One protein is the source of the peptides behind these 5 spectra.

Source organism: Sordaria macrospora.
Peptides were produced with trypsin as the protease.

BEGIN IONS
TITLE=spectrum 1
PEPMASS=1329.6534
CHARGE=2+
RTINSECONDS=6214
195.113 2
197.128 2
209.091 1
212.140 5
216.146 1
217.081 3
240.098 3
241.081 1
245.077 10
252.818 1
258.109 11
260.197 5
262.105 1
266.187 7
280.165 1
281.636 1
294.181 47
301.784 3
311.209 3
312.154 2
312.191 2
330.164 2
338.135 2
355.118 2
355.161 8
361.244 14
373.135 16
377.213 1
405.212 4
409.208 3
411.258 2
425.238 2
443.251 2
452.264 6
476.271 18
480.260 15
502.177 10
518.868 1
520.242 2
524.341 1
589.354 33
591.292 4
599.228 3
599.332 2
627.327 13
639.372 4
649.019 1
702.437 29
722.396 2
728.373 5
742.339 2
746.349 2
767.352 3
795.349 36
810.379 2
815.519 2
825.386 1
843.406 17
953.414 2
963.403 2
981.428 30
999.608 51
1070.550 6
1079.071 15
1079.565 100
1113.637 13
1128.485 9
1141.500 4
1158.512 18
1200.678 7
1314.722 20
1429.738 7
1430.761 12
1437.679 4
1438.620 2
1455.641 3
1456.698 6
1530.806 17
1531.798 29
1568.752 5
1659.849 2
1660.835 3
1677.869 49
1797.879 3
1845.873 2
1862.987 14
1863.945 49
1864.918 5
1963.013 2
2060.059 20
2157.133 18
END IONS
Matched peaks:
195.113: internal-PP
197.128: internal-PV
217.081: a2
240.098: internal-EQ-H2O
245.077: b2
258.109: internal-EQ
260.197: y2
294.181: internal-PPV
312.154: internal-LDT-H2O
330.164: internal-LDT
355.161: internal-QEP
361.244: y3
373.135: b3
411.258: internal-PSLI
443.251: internal-ILDT
476.271: y4
480.260: internal-PPVW
502.177: b4
524.341: internal-PSLIL
589.354: y5
599.228: b5
627.327: internal-PPVWF
639.372: internal-PSLILD
702.437: y6
728.373: internal-PPVWFT
746.349: internal-PVWFTD
767.352: a7
795.349: b7
815.519: y7
981.428: b8
999.608: y9
1070.550: y19-NH3++
1079.071: y19++
1113.637: y10
1128.485: b9
1200.678: y11
1314.722: y12
1429.738: y13
1530.806: y14
1531.798: y14 M+1
1659.849: y15-H2O
1660.835: y15-NH3
1677.869: y15
1863.945: y16
1963.013: y17
2060.059: y18
2157.133: y19
Putative peptide: DEQEPPVWFTDNSNPSLILDTIK
Match probability: 0.99
Alternative assignments: -

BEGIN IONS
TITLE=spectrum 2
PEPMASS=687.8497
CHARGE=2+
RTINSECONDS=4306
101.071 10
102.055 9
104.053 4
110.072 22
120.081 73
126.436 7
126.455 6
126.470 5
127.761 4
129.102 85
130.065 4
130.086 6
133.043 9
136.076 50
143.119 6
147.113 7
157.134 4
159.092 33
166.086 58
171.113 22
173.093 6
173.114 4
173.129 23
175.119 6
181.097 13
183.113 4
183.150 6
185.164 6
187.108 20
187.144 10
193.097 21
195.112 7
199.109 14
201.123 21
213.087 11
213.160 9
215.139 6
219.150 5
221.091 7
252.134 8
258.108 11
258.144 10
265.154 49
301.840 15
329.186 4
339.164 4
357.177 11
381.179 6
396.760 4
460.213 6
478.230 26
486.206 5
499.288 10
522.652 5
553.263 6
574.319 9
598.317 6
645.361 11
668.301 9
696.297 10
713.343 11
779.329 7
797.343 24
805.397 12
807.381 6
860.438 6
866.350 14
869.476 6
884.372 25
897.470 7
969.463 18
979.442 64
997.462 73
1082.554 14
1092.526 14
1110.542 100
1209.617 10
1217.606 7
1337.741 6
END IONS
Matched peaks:
101.071: immonium Q
110.072: immonium H
120.081: immonium F
166.086: y1
173.129: a2
183.113: b2-H2O
185.164: internal-LV-CO
201.123: b2
213.160: internal-LV
265.154: y2
357.177: internal-LDQ
668.301: a6
696.297: b6
779.329: b7-H2O
797.343: b7
884.372: b8
969.463: a9
979.442: b9-H2O
997.462: b9
1082.554: a10
1092.526: b10-H2O
1110.542: b10
1209.617: b11
Putative peptide: SLDQDHTSLLVF
Match probability: 0.99
Alternative assignments: -

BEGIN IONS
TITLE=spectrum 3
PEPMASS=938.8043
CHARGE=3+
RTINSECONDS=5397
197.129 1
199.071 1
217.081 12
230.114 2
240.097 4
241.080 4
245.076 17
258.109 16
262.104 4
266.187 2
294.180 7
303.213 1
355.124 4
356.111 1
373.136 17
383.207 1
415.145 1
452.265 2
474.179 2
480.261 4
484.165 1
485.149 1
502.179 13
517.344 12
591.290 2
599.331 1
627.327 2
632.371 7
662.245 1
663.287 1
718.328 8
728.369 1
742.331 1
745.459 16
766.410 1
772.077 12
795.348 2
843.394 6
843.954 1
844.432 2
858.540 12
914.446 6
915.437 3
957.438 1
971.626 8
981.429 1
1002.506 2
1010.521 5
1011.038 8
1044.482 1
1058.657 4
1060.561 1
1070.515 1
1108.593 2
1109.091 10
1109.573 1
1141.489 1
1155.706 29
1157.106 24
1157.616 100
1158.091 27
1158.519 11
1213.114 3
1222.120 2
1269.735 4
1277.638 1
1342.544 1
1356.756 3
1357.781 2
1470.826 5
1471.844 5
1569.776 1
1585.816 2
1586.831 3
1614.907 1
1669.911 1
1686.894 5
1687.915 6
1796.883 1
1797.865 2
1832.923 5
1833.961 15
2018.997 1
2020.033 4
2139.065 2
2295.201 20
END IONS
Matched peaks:
197.129: internal-PV
217.081: a2
230.114: internal-EQ-CO
240.097: internal-EQ-H2O
245.076: b2
258.109: internal-EQ
294.180: internal-PPV
303.213: y2
355.124: b3-H2O
356.111: b3-NH3
373.136: b3
383.207: internal-PVW
474.179: a4
480.261: internal-PPVW
484.165: b4-H2O
485.149: b4-NH3
502.179: b4
517.344: y4
627.327: internal-PPVWF
632.371: y5
745.459: y6
795.348: b7
843.954: y15++
858.540: y7
971.626: y8
981.429: b8
1010.521: y17++
1058.657: y9
1108.593: y19++
1155.706: y10
1157.106: y20++
1213.114: y21-NH3++
1269.735: y11
1470.826: y13
1686.894: y15
1833.961: y16
2020.033: y17
2295.201: y20-H2O
Putative peptide: DEQEPPVWFTDNSNPSLILDTIKR
Match probability: 0.99
Alternative assignments: -

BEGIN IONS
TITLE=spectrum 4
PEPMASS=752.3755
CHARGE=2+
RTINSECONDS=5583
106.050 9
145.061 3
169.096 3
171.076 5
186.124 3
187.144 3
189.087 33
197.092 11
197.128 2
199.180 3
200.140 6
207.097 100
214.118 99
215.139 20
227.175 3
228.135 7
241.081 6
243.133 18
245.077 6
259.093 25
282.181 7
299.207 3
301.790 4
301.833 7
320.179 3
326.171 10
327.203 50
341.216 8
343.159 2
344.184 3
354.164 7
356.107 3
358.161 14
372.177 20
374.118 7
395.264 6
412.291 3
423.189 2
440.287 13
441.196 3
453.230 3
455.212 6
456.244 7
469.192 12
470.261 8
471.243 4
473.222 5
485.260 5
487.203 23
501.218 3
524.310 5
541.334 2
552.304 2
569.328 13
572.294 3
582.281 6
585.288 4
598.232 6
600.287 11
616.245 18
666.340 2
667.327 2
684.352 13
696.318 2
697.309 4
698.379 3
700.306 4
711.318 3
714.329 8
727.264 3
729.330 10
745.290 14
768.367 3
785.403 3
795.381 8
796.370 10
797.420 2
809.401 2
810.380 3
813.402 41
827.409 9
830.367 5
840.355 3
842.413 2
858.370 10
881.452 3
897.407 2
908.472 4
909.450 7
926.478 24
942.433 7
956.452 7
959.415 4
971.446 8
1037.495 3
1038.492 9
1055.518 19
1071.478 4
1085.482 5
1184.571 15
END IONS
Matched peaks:
106.050: y1
186.124: a2
187.144: internal-IT-CO
189.087: y2-H2O
197.092: b2-NH3
197.128: internal-IT-H2O
199.180: internal-IL-CO
200.140: internal-NI-CO
207.097: y2
214.118: b2
215.139: internal-IT
227.175: internal-IL
228.135: internal-NI
241.081: internal-EE-H2O
243.133: internal-LE
245.077: internal-ED
259.093: internal-EE
299.207: a3
320.179: y3
326.171: internal-EIT-H2O
327.203: b3
341.216: internal-NIL
344.184: internal-EIT
354.164: internal-EIE-H2O
356.107: internal-EDE-H2O
358.161: internal-LED
372.177: internal-EIE
374.118: internal-EDE
412.291: a4
440.287: b4
470.261: internal-NILE
471.243: internal-ILED
473.222: internal-EEIT
485.260: internal-IEEI
487.203: internal-LEDE
501.218: internal-EIEE
541.334: a5
552.304: b5-NH3
569.328: b5
666.340: b6-H2O
667.327: b6-NH3
684.352: b6
785.403: a7
795.381: b7-H2O
796.370: b7-NH3
813.402: b7
908.472: b8-H2O
909.450: b8-NH3
926.478: b8
1037.495: b9-H2O
1038.492: b9-NH3
1055.518: b9
1184.571: b10
Putative peptide: VNILEDEIEEITS
Match probability: 0.99
Alternative assignments: -

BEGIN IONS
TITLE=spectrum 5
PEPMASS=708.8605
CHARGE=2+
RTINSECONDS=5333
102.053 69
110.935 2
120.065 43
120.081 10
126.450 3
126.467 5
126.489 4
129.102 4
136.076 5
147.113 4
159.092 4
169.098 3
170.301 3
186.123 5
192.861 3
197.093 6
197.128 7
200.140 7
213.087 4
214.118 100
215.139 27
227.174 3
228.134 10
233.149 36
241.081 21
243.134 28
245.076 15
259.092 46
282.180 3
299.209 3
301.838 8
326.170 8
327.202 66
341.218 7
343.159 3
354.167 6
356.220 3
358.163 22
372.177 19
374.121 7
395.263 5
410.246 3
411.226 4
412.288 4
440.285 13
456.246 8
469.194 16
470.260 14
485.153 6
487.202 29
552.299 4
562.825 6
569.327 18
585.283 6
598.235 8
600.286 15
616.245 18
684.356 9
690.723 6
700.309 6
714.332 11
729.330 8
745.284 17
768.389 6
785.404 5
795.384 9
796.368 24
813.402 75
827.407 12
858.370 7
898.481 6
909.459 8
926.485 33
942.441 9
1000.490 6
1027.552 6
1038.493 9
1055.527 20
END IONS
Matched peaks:
120.065: y1
186.123: a2
197.093: b2-NH3
200.140: internal-NI-CO
214.118: b2
215.139: y2-H2O
227.174: internal-IL
228.134: internal-NI
233.149: y2
241.081: internal-EE-H2O
243.134: internal-LE
245.076: internal-ED
259.092: internal-EE
299.209: a3
327.202: b3
341.218: internal-NIL
354.167: internal-EIE-H2O
356.220: internal-ILE
358.163: internal-LED
372.177: internal-EIE
374.121: internal-EDE
412.288: a4
440.285: b4
470.260: internal-NILE
487.202: internal-LEDE
552.299: b5-NH3
569.327: b5
684.356: b6
785.404: a7
795.384: b7-H2O
796.368: b7-NH3
813.402: b7
898.481: a8
909.459: b8-NH3
926.485: b8
1038.493: b9-NH3
1055.527: b9
Putative peptide: VNILEDEIEEIT
Match probability: 0.99
Alternative assignments: -

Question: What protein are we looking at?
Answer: Alpha-mannosidase (SMACR_00353, A0A8S8ZHH8).

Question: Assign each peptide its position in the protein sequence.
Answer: SLDQDHTSLLVF (481-492), DEQEPPVWFTDNSNPSLILDTIK (977-999), DEQEPPVWFTDNSNPSLILDTIKR (977-1000), VNILEDEIEEIT (1052-1063), VNILEDEIEEITS (1052-1064).

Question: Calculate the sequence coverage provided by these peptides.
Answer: The covered part amounts to 49 of 1089 residues (4%).